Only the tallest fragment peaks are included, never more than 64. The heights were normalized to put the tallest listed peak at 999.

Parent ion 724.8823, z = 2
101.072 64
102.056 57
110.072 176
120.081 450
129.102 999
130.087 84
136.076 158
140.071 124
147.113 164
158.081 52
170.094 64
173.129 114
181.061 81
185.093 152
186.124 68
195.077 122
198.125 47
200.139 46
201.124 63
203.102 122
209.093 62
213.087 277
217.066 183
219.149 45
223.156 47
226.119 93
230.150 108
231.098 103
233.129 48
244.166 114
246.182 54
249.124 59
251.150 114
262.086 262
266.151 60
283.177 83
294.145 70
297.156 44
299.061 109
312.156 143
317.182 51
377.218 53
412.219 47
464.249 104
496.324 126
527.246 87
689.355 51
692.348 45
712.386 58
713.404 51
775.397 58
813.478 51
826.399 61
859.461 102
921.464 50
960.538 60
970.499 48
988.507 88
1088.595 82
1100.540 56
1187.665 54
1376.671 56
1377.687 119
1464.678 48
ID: NM(ox)VQFNLQTLPK (99%)
Modified residues: oxidation on M2
Calculated monoisotopic mass: 1447.7493 Da
Mass error: +0.5 ppm
Cleavages seen: 6 of 11
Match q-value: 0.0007
Species: Mus musculus
Residues whose order the peaks leave open: N1-M2, N6-L10
Annotation: 101.072 (immonium Q); 120.081 (immonium F); 129.102 (y1-H2O); 130.087 (y1-NH3); 147.113 (y1); 244.166 (y2); 262.086 (b2); 297.156 (b3-CH4SO); 813.478 (y7); 960.538 (y8); 1088.595 (y9); 1187.665 (y10)
Apparently also in the isolation window: ETVFTKSPYQEFTDHLVK [z=3] - 231.098 (b2); 496.324 (y4); 859.461 (y7); 988.507 (y8); 1376.671 (y11)

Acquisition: The origin of the sample is Mus musculus. Conditions of this sample: strain: NRAS-mutated mouse melanoma cells; material: cultured melanoma cells; medium: HAM F-12 with 10% fetal bovine serum; extract: anti-ARAF immunoprecipitation, on-bead tryptic digest. Proteins were digested with trypsin. The fragmentation method was HCD, and the measurements were made on Q Exactive HF-X.